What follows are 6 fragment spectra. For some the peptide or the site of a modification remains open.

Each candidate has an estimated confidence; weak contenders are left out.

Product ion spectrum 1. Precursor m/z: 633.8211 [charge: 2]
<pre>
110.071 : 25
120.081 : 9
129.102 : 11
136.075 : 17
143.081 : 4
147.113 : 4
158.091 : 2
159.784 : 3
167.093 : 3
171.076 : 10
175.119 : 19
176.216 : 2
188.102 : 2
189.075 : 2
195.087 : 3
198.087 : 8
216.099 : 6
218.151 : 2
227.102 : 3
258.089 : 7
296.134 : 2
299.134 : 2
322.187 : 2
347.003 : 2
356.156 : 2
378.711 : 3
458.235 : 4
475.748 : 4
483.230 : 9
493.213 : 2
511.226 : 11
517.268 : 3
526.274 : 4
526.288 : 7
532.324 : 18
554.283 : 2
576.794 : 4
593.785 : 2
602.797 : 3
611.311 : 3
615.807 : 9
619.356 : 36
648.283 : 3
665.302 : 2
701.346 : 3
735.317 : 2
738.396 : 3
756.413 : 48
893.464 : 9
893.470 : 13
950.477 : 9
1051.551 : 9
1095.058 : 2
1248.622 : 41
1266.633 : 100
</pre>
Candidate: [Carbamidomethyl]-GTTGHHSPLFR [probable, 90%]
Identified fragments: H immonium at 110.071; F immonium at 120.081; y1-17 at 158.091; int(GH-28) at 167.093; y1 at 175.119; a2 at 188.102; int(GH) at 195.087; b2-18 at 198.087; b2 at 216.099; int(TGH) at 296.134; b3-18 at 299.134; y2 at 322.187; b4-18 at 356.156; y6^2 at 378.711; y8^2 at 475.748; a5 at 483.230; b5-18 at 493.213; b5 at 511.226; y9-18^2 at 517.268; y9^2 at 526.274; y4 at 532.324; y10^2 at 576.794; y5 at 619.356; b6 at 648.283; b7 at 735.317; y6-18 at 738.396; y6 at 756.413; y7 at 893.470; y9 at 1051.551; prec at 1266.633

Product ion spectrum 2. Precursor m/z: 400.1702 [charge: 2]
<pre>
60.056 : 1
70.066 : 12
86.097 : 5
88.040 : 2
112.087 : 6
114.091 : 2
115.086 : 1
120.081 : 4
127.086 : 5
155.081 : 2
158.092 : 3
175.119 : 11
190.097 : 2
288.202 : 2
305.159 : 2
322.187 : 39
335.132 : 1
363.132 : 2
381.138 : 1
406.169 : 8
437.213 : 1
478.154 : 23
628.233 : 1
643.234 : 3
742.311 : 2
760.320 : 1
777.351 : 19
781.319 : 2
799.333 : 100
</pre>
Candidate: GPGEDFR with a sodium ion in place of a proton (+21.982 Da) (unlocalised) [probable, 90%]
Identified fragments: P immonium at 70.066; D immonium at 88.040; R-17 immonium at 112.087; F immonium at 120.081; a2 at 127.086; b2 at 155.081; y1-17 at 158.092; y1 at 175.119; y2-17 at 305.159; y2 at 322.187; y3 at 437.213; b5 at 478.154; y5-17 at 628.233; y6 at 742.311; prec at 799.333

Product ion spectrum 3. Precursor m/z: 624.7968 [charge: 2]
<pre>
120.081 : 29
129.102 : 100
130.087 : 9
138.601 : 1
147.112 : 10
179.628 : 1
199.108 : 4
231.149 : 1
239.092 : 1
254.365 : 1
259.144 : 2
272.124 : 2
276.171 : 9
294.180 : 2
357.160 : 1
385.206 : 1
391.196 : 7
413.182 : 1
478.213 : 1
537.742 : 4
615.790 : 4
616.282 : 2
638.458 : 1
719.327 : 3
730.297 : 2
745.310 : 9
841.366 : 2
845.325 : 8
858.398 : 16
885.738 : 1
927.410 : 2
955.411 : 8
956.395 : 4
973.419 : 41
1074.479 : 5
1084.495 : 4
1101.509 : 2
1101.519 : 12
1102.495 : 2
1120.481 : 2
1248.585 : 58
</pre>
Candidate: FKDLGEENFK with a sodium ion in place of a proton (+21.982 Da) (unlocalised) [probable, 90%]
Identified fragments: F immonium at 120.081; y1-18 at 129.102; y1-17 at 130.087; y1 at 147.112; b2-17 at 259.144; b2 at 276.171; y2 at 294.180; b3 at 391.196; b8^2 at 478.213; prec-18^2 at 615.790; prec-17^2 at 616.282; y6 at 745.310; b7 at 841.366; y7 at 858.398; a8 at 927.410; b8 at 955.411; y8-17 at 956.395; y8 at 973.419; a9 at 1074.479; y9-17 at 1084.495; y9 at 1101.519; b9 at 1102.495; prec at 1248.585

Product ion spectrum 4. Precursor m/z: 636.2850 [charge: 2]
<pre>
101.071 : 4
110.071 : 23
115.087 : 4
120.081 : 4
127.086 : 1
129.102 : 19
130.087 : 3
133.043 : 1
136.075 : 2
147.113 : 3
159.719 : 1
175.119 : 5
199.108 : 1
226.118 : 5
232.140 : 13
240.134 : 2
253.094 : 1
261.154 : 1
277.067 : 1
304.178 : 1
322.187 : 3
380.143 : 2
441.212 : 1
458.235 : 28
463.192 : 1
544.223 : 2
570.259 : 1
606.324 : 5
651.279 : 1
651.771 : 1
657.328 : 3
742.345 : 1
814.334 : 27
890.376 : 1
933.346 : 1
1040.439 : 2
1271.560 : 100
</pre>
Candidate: ALHPEEDPEGR + a sodium ion in place of a proton (+21.982 Da) (site open) [probable, 90%]
Identified fragments: H immonium at 110.071; y1 at 175.119; y2 at 232.140; b3-18 at 304.178; b3 at 322.187; y4-17 at 441.212; y4 at 458.235; y9^2 at 544.223; b5 at 570.259; b7 at 814.334; y8-17 at 933.346; b9 at 1040.439; prec at 1271.560

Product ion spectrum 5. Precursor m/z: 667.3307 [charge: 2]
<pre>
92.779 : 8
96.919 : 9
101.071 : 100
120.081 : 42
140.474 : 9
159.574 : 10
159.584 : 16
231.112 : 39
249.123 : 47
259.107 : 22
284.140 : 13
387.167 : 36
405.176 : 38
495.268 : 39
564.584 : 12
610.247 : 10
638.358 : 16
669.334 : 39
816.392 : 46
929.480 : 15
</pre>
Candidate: EFQLFSSPH[Carbamidomethyl]GK [unlikely, 35%]
Identified fragments: Q immonium at 101.071; F immonium at 120.081; a2 at 249.123; b2-18 at 259.107; b3-18 at 387.167; b3 at 405.176; y4 at 495.268; y6 at 669.334; y7 at 816.392; y8 at 929.480

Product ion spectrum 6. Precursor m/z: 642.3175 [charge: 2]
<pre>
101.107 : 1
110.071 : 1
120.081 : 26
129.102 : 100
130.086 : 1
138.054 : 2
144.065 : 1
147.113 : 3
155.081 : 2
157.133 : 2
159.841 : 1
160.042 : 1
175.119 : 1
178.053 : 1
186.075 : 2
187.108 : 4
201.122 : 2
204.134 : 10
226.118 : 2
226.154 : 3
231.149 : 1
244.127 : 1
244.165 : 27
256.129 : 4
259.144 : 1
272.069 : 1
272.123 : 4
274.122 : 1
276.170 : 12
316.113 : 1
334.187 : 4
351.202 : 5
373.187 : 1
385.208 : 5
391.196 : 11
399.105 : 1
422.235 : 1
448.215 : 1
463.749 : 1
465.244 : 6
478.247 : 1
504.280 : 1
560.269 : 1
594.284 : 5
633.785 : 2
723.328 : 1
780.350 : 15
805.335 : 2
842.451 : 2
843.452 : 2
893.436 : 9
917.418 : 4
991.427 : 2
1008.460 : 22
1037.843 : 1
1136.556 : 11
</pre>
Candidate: no reliable match

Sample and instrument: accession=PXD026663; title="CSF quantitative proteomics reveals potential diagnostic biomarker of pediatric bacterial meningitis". Species sampled: Homo sapiens. Label-free proteomics of cerebrospinal fluid from children with bacterial meningitis, viral meningitis and non-infected hospital controls. The aim is to find proteins that distinguish bacterial meningitis from the other groups as diagnostic biomarkers. The enzyme used for digestion was trypsin. Acquisition was done on Q Exactive. Charge deconvolution was applied to those fragments whose charge was readable.